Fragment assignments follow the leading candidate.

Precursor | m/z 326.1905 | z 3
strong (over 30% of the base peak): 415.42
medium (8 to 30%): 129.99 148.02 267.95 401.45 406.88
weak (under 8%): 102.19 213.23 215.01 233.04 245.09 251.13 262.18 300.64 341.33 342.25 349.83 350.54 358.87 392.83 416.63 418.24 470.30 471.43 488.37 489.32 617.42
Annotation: y1 = 148.02; y4 = 488.37; b3 = 418.24; b4 = 489.32; b5 = 617.42; b6²⁺ = 358.87; b7²⁺ = 415.42; y1-H2O = 129.99; y4-H2O = 470.30; b6-H2O²⁺ = 349.83
Best match: RFNAKVIE
P(correct): 99%
Modifications: none
Mass error: -0.5 ppm
Cleavages seen: 5 of 7
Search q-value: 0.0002

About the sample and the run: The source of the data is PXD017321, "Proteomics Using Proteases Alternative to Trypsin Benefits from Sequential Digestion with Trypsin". The analysed material came from Schizosaccharomyces pombe OY26. The sample: strain: oy26; material: whole cell lysate; extract: in-gel digest with GluC. The digesting enzyme was Glu-C. Instrument and fragmentation method: LTQ Orbitrap Elite, CID. MS2 resolution: low (0.5 m/z tolerance).